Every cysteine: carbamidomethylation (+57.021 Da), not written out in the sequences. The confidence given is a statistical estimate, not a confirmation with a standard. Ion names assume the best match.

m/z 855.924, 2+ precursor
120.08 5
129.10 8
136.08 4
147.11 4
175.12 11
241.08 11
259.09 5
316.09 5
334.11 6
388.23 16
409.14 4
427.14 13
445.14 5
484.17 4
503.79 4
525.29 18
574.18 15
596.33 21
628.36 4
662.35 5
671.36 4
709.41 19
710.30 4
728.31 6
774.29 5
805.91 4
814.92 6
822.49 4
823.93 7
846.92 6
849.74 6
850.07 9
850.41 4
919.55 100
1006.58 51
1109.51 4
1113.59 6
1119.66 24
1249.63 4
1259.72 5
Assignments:
175.12  y1 +R
388.23  y4 +GGV
525.29  y5 +H
596.33  y6 +A
709.41  y7 +L
822.49  y8 +I
919.55  y9 +P
1006.58  y10 +S
503.79  y10^2+
1119.66  y11 +L
259.09  b2 +EE
1259.72  y13-CH4SO
241.08  b2-H2O
427.14  b4-H2O
574.18  b5-H2O
728.31  b7-CH4SO
774.29  b7-H2O
823.93  precursor-CH4SO^2+
846.92  precursor-H2O^2+
316.09  internal EGM[+15.9949]-H2O
334.11  internal EGM[+15.9949]
Candidates:
* EEEGM[+15.9949]LSPILAHGGVR | high
Mods: oxidation on M5; Formula: C72H119N21O25S; Intensity explained: 79%; Protein: AP-1 complex subunit mu-1 (AP1M1, Q9BXS5); Protein's organism: Homo sapiens; Order taken from the database: E3-M5, G13-V15

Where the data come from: The origin of the sample is Homo sapiens. The sample: run type: fraction series; strain: HEK293; material: cells; dose: 250 µg peptide; fraction: 03. The sample was digested using trypsin. Fragmentation: HCD.